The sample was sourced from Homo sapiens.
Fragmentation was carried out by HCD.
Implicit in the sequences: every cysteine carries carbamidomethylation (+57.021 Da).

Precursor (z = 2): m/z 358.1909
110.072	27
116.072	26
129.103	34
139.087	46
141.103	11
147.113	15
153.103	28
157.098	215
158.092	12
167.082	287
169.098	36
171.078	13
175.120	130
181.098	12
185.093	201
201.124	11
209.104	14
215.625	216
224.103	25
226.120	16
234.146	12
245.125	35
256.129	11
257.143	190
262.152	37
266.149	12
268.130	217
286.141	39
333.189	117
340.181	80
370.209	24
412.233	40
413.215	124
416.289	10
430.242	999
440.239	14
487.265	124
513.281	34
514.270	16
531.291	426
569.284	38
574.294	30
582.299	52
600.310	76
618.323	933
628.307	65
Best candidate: PSTPASR
Chance of being right: 0.99
Monoisotopic mass: 714.3661 Da
Precursor mass error: +1.7 ppm
Explained intensity: 86%
Bond coverage: 6 of 6
Protein: Alpha-sarcoglycan (SGCA, Q16586)
Location: 150-156
Assignments:
430.24,y4
618.32,y6
531.29,y5
167.08,b2-18
268.13,b3-18
215.63,y4^2
157.10,a2
185.09,b2
257.14,y5-18^2
175.12,y1
413.22,y4-17
333.19,y3
600.31,y6-18
412.23,y4-18
286.14,b3
262.15,y2
169.10,internal-PA
245.13,y2-17
513.28,y5-18
514.27,y5-17
158.09,y1-17
266.15,y5^2
141.10,internal-PA-28
256.13,internal-PAS